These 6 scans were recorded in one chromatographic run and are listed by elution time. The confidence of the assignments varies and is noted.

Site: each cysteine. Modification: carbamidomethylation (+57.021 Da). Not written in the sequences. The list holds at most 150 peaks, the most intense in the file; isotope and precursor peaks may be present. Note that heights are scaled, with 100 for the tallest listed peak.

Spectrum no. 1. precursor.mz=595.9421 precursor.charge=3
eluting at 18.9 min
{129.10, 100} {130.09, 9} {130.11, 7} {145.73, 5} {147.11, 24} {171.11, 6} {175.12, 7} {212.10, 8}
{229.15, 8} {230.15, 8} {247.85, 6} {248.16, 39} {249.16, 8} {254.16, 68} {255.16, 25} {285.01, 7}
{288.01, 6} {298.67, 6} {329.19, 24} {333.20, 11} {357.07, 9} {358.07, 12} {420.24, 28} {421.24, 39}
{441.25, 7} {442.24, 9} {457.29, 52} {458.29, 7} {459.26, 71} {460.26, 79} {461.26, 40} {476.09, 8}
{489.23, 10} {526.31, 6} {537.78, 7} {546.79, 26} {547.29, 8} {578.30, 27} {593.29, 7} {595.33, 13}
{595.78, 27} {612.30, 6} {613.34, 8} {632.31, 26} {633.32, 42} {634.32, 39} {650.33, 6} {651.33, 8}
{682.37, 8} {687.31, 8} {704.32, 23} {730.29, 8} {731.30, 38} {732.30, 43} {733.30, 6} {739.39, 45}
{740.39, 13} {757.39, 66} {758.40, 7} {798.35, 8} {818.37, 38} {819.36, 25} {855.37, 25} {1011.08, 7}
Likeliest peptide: KSTGDSQNLGSSS[+79.9663]PGRK (fairly high)
Molecular formula: C67H117N24O31P
Monoisotopic mass: 1784.8054 Da
Bonds covered: 7 of 16
Source protein: Growth arrest-specific protein 7 (Gas7, Q60780)
Species: Mus musculus
Order not fixed by the main ion series: K1-D5, S6-Q7, S11-S13, P14-R16
Fragment matches: 129.10 y1-H2O, 130.09 y1-NH3, 130.11 y1-H2O M+1, 147.11 y1, 229.15 y4(2+), 457.29 y4, 458.29 y4 M+1, 489.23 b5, 526.31 y5-H3PO4, 613.34 y6-H3PO4, 704.32 b7, 757.39 y8-H3PO4, 758.40 y8-H3PO4 M+1, 798.35 y7, 818.37 b8, 855.37 y8

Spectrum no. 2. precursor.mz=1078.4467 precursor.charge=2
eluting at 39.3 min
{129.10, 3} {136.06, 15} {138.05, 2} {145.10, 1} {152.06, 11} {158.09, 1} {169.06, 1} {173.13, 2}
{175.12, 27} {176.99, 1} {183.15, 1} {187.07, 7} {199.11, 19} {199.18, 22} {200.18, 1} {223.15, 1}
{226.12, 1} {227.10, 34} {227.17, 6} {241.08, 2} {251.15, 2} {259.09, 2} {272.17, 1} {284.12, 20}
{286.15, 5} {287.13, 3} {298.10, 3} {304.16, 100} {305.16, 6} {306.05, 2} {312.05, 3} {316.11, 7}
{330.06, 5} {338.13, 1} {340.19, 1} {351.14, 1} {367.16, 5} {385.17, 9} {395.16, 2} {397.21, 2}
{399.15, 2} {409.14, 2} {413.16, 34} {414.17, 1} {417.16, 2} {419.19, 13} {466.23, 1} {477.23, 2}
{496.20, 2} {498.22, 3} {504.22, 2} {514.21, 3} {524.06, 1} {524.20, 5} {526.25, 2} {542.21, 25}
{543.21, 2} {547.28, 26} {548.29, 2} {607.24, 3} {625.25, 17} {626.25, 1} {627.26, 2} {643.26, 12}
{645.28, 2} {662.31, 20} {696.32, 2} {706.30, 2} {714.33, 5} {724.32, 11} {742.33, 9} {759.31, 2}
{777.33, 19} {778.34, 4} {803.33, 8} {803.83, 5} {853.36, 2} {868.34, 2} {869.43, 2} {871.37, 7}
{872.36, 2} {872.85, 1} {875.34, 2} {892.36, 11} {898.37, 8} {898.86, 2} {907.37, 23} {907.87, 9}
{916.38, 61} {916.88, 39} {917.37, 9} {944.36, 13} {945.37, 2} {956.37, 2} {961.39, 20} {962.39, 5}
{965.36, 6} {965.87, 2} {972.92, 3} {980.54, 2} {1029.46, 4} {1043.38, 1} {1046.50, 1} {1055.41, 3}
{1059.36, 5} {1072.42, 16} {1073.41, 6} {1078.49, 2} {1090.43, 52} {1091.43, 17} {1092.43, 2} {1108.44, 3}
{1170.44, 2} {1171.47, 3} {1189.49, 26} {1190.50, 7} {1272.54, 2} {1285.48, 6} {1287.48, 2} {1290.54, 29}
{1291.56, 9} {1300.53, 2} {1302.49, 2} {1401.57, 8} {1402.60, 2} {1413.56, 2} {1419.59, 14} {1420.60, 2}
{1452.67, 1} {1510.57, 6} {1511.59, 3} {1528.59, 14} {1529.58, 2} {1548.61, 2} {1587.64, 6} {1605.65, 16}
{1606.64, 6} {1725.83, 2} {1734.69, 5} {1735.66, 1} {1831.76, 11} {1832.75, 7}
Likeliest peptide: LLPEGEETVES[+79.9663]DDDKDER (high)
Molecular formula: C84H135N22O42P
Monoisotopic mass: 2154.8842 Da
Bonds covered: 10 of 17
Source protein: UPF0690 protein C1orf52 homolog (Q9CWU4)
Species: Mus musculus
Order not fixed by the main ion series: P3-T8, V9-E10
Fragment matches: 158.09 y1-NH3, 169.06 internal EG-H2O, 175.12 y1, 187.07 internal EG, 199.11 internal PE-CO, 199.18 a2, 200.18 a2 M+1, 227.10 internal PE, 227.17 b2, 241.08 internal EE-H2O, 259.09 internal EE, 284.12 internal PEG, 286.15 y2-H2O, 287.13 y2-NH3, 298.10 internal EGE-H2O, 304.16 y2, 305.16 y2 M+1, 316.11 internal EGE, 340.19 internal LPE, 413.16 internal PEGE, 414.17 internal PEGE M+1, 417.16 internal GEET, 419.19 y3, 542.21 internal PEGEE, 543.21 internal PEGEE M+1, 547.28 y4, 548.29 y4 M+1, 643.26 internal PEGEET, 645.28 y5-NH3, 662.31 y5, 777.33 y6, 778.34 y6 M+1, 803.33 y14-H3PO4(2+), 803.83 y14-H3PO4(2+) M+1, 869.43 b8, 875.34 y7-NH3, 892.36 y7, 916.38 y16-H3PO4(2+), 916.88 y16-H3PO4(2+) M+1, 917.37 y16-H3PO4(2+) M+2, 961.39 y8-H3PO4, 962.39 y8-H3PO4 M+1, 965.36 y16(2+), 965.87 y16(2+) M+1, 972.92 y17-H3PO4(2+), 1029.46 parent-H3PO4(2+), 1059.36 y8, 1090.43 y9-H3PO4, 1091.43 y9-H3PO4 M+1, 1092.43 y9-H3PO4 M+2, 1189.49 y10-H3PO4, 1190.50 y10-H3PO4 M+1, 1287.48 y10, 1290.54 y11-H3PO4, 1291.56 y11-H3PO4 M+1, 1419.59 y12-H3PO4, 1420.60 y12-H3PO4 M+1, 1605.65 y14-H3PO4, 1734.69 y15-H3PO4

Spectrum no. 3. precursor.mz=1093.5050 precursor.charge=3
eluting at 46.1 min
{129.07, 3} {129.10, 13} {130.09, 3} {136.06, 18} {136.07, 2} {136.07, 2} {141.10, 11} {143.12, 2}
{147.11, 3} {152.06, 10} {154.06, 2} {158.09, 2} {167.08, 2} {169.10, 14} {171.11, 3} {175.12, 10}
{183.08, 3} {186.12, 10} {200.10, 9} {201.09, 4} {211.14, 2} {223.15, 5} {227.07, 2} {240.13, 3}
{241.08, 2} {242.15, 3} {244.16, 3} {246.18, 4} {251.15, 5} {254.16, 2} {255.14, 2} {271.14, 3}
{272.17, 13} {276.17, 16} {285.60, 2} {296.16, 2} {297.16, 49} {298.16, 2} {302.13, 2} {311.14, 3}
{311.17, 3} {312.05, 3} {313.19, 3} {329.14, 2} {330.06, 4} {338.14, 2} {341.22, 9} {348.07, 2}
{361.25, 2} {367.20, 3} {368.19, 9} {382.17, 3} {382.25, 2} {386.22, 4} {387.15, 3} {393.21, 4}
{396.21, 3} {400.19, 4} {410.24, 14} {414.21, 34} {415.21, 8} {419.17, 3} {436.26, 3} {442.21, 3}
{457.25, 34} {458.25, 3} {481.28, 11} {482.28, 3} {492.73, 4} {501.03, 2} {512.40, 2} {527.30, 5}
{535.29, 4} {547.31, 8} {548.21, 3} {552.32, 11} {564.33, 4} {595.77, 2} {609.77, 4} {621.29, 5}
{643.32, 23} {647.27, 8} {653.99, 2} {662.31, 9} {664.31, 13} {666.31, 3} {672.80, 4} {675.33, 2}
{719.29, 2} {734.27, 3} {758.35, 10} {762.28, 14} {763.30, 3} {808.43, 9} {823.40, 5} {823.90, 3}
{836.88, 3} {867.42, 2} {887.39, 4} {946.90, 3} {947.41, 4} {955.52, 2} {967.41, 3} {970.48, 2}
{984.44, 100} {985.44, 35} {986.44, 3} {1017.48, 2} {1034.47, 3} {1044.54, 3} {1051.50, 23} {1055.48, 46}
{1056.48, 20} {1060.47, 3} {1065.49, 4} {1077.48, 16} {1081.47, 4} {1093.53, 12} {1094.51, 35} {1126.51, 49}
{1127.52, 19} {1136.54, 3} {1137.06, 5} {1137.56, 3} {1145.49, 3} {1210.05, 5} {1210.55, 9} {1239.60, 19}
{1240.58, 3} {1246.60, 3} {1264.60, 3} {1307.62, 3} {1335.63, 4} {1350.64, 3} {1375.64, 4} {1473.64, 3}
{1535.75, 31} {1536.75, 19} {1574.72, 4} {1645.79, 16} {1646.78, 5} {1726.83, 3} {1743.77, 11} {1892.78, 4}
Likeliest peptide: VAAS[+79.9663]PRPGAEEQAEAQAPAQLAAPEDADAGGPR (high)
Molecular formula: C133H213N42O53P
Monoisotopic mass: 3277.5001 Da
Bonds covered: 19 of 32
Source protein: General transcription factor 3C polypeptide 1 (Gtf3c1, Q8K284)
Species: Mus musculus
Order not fixed by the main ion series: V1-A2, S4-R6, P7-E11, Q12-A13, A15-Q16, P18-Q20, A27-D28
Fragment matches: 129.07 internal GA, 141.10 internal AP-CO, 143.12 a2, 158.09 y1-NH3, 169.10 internal AP, 171.11 b2, 175.12 y1, 183.08 internal AE-H2O, 200.10 internal QA, 201.09 internal AE, 240.13 internal APA, 242.15 b3, 254.16 y2-H2O, 255.14 y2-NH3, 271.14 internal AQA, 272.17 y2, 297.16 internal QAP, 298.16 internal QAP M+1, 311.14 internal EQA-H2O, 311.17 b4-H3PO4, 313.19 internal AQL, 329.14 internal EQA, 368.19 internal AQAP, 386.22 y4, 387.15 internal EEQ, 400.19 internal QAEA, 410.24 internal PAQL, 457.25 y5, 458.25 y5 M+1, 481.28 internal PAQLA, 482.28 internal PAQLA M+1, 492.73 y10(2+), 552.32 internal PAQLAA, 564.33 b6-H3PO4, 643.32 y7, 662.31 b6, 672.80 b13(2+), 675.33 y14-H2O(2+), 758.35 y8, 823.40 b17-H3PO4(2+), 823.90 b17-H3PO4(2+) M+1, 836.88 b16(2+), 887.39 y9, 967.41 y10-NH3, 984.44 y10, 985.44 y10 M+1, 986.44 y10 M+2, 1055.48 y11, 1056.48 y11 M+1, 1126.51 y12, 1127.52 y12 M+1, 1145.49 b11, 1239.60 y13, 1246.60 b13-H3PO4, 1350.64 y14-NH3, 1375.64 b14-H3PO4, 1473.64 b14, 1535.75 y16, 1536.75 y16 M+1, 1645.79 b17-H3PO4, 1743.77 b17

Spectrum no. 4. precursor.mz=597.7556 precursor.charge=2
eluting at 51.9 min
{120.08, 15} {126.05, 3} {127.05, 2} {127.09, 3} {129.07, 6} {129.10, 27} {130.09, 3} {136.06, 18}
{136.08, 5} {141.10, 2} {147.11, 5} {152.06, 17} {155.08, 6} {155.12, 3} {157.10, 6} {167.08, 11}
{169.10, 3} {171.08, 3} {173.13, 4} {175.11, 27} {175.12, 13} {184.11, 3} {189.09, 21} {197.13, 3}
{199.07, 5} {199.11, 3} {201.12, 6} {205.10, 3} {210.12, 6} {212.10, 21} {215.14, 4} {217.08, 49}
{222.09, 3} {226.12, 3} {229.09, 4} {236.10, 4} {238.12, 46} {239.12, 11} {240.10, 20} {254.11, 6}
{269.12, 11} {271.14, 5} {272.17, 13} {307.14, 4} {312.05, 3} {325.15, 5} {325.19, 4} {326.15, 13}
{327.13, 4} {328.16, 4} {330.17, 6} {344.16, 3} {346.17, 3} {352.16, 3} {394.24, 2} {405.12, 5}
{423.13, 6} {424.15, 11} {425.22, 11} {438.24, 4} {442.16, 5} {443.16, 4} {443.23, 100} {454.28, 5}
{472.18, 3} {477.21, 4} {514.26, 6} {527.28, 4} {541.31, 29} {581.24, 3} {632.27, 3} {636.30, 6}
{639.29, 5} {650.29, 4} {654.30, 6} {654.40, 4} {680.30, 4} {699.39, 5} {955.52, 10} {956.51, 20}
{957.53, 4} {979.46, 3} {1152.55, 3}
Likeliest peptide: SELPS[+79.9663]SAPGGGGV (low); else SELPSS[+79.9663]APGGGGV (low)
These differ only in where the modification sits.
Source protein: FXYD domain-containing ion transport regulator 7 (Fxyd7, P59648)
Species: Mus musculus
Fragment matches, assuming the first: 157.10 y2-H2O, 175.11 y2, 189.09 a2, 199.07 b2-H2O, 212.10 internal PGG, 217.08 b2, 226.12 internal APG, 229.09 internal GGGG, 269.12 internal PGGG, 271.14 y4-H2O, 326.15 internal PGGGG, 330.17 b3, 346.17 y5, 423.13 internal PS[+79.9663]SA, 443.23 y6, 514.26 y7, 654.30 b7-H3PO4, 979.46 b12-H3PO4

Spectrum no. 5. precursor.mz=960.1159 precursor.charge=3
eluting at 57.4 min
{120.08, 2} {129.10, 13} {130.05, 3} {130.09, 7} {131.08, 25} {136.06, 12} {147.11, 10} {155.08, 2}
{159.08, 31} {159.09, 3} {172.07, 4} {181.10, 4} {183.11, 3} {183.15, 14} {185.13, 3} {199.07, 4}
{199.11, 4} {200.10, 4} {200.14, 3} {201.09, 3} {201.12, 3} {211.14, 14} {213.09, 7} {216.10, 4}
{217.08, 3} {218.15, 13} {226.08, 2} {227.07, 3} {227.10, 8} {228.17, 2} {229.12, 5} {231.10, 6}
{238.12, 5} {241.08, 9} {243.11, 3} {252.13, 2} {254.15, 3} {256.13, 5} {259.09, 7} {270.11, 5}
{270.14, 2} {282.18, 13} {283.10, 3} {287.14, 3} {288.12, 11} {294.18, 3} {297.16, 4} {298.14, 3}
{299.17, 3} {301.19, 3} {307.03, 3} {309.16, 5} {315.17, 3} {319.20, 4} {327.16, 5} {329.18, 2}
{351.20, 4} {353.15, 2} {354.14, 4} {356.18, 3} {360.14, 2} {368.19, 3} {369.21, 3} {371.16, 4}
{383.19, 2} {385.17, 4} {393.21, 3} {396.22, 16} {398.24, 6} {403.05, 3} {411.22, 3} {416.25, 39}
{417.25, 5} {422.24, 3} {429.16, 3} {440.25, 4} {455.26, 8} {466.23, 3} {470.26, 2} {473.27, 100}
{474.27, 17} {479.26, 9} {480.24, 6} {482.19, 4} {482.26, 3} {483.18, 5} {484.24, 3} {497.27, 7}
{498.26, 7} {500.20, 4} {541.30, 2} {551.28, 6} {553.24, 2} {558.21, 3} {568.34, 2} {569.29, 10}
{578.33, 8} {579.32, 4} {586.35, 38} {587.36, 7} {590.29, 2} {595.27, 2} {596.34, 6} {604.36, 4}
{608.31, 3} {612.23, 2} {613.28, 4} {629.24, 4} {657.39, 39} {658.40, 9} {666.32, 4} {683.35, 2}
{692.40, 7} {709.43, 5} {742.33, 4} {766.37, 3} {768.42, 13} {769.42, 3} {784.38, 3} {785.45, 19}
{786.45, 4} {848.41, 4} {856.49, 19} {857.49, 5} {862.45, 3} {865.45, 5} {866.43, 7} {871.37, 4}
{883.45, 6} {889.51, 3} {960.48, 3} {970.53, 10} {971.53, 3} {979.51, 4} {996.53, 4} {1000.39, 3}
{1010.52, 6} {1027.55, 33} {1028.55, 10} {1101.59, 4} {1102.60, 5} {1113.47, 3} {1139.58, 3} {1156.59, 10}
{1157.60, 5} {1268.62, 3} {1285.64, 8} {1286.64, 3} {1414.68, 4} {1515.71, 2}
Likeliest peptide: SAEPLANTVLAS[+79.9663]ETEEEGNAQALGPTAK (fairly high); else SAEPLANTVLASET[+79.9663]EEEGNAQALGPTAK (very low)
These differ only in where the modification sits.
Molecular formula: C117H193N32O50P
Monoisotopic mass: 2877.3281 Da
Bonds covered: 22 of 27
Source protein: Treacle protein (Tcof1, O08784)
Species: Mus musculus
Order not fixed by the main ion series: S1-A2, N7-T8, A11-T14
Fragment matches, assuming the first: 129.10 y1-H2O, 130.09 y1-NH3, 131.08 a2, 147.11 y1, 155.08 internal GP, 159.08 b2, 172.07 internal GN, 181.10 internal PT-H2O, 183.15 internal PL-CO, 185.13 internal LA, 199.11 internal PT, 200.10 internal AQ, 200.14 y2-H2O, 201.09 internal AE, 201.12 y2-NH3, 211.14 internal PL, 213.09 internal ET-H2O, 216.10 internal NT, 218.15 y2, 227.10 internal EP, 231.10 internal ET, 238.12 internal GPT-H2O, 241.08 internal EE-H2O, 243.11 internal GNA, 252.13 internal PTA-H2O, 256.13 internal GPT, 259.09 internal EE, 270.11 b3-H2O, 270.14 internal PTA, 282.18 internal PLA, 287.14 internal ANT, 288.12 b3, 297.16 internal NTV-H2O, 298.14 internal AEP, 299.17 internal LAN, 301.19 y3-H2O, 315.17 internal NTV, 319.20 y3, 327.16 internal GPTA, 360.14 internal ETE, 369.21 internal LGPT, 385.17 b4, 396.22 internal PLAN, 398.24 y4-H2O, 411.22 internal AEPL, 416.25 y4, 417.25 y4 M+1, 455.26 y5-H2O, 470.26 a5, 473.27 y5, 474.27 y5 M+1, 480.24 b5-H2O, 497.27 internal PLANT, 498.26 b5, 541.30 a6, 551.28 b6-H2O, 568.34 y6-H2O, 569.29 b6, 586.35 y6, 587.36 y6 M+1, 596.34 internal PLANTV, 657.39 y7, 658.40 y7 M+1, 766.37 b8-H2O, 768.42 y8-NH3, 784.38 b8, 785.45 y8, 786.45 y8 M+1, 856.49 y9, 857.49 y9 M+1, 865.45 b9-H2O, 866.43 b9-NH3, 883.45 b9, 970.53 y10, 971.53 y10 M+1, 979.51 b10-NH3, 996.53 b10, 1010.52 y11-NH3, 1027.55 y11, 1028.55 y11 M+1, 1139.58 y12-NH3, 1156.59 y12, 1157.60 y12 M+1, 1268.62 y13-NH3, 1285.64 y13, 1286.64 y13 M+1, 1414.68 y14

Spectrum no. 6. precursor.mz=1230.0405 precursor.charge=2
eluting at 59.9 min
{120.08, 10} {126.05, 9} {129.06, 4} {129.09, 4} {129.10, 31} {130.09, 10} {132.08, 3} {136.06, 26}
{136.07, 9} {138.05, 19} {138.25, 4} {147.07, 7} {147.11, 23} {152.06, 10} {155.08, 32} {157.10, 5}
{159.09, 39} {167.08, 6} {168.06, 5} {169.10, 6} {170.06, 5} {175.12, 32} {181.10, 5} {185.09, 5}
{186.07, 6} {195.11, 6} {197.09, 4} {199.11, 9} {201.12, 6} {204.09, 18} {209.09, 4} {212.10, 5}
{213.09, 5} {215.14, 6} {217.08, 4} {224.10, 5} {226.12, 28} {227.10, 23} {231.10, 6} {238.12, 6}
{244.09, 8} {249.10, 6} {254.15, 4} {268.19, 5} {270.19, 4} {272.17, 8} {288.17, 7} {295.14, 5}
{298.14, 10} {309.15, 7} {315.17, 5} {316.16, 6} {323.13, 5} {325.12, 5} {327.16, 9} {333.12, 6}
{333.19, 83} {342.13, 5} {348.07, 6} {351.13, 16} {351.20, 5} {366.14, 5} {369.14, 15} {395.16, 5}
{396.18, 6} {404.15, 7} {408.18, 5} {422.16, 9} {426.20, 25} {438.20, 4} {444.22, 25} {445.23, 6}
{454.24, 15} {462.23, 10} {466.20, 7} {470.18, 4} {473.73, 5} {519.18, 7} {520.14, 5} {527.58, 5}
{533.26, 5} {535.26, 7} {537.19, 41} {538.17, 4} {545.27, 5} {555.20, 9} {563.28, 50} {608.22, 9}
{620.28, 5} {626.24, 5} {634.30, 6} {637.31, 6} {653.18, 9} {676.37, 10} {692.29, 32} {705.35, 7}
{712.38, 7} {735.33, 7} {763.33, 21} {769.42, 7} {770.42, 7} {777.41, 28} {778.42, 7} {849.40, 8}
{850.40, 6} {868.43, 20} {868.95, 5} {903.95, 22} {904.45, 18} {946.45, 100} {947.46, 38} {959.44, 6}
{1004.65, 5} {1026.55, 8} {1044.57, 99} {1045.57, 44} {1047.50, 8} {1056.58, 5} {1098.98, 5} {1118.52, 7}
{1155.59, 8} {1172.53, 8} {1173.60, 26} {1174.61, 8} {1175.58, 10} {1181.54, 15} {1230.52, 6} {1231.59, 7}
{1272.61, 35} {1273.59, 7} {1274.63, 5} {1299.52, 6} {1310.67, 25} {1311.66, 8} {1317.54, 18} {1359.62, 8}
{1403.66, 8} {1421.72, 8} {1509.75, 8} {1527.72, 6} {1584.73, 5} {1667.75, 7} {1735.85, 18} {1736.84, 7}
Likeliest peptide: [-17.0265]-QS[+79.9663]STADAPEAQHEPGITITEWK (low); else [-17.0265]-QSS[+79.9663]TADAPEAQHEPGITITEWK (low); else [-17.0265]-QSST[+79.9663]ADAPEAQHEPGITITEWK (very low)
These differ only in where the modification sits.
Source protein: Phosphorylase b kinase regulatory subunit beta (Phkb, Q7TSH2)
Species: Mus musculus
Fragment matches, assuming the first: 129.10 y1-H2O, 130.09 y1-NH3, 147.11 y1, 159.09 immonium W, 298.14 internal APE, 316.16 y2-NH3, 333.19 y2, 369.14 b4-H3PO4, 395.16 internal QHE, 426.20 internal PEAQ, 444.22 y3-H2O, 445.23 internal TITE, 462.23 y3, 466.20 internal EAQH, 520.14 b5-H2O, 545.27 y4-H2O, 555.20 b6-H3PO4, 563.28 y4, 626.24 b7-H3PO4, 653.18 b6, 676.37 y5, 692.29 internal PEAQHE, 777.41 y6, 778.42 y6 M+1, 868.43 y15(2+), 903.95 y16(2+), 904.45 y16(2+) M+1, 1026.55 y9-H2O, 1044.57 y9, 1045.57 y9 M+1, 1047.50 y19(2+), 1155.59 y10-H2O, 1173.60 y10, 1174.61 y10 M+1, 1310.67 y11, 1311.66 y11 M+1, 1317.54 b13-H3PO4, 1421.72 y12-NH3, 1509.75 y13, 1735.85 y15, 1736.84 y15 M+1

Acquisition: This sample is of Mus musculus origin. The study tests whether the Src inhibitor peptide TAT-Cx43266-283 acts against lung cancer brain metastasis, using cancer stem cells from the murine LLC lung cancer line in vitro and as intracranial implants in immunocompetent mice. Phosphoproteomics of cells or brain tumour tissue was used to find signalling pathways changed by the peptide. Digested with trypsin. Acquired on Q Exactive.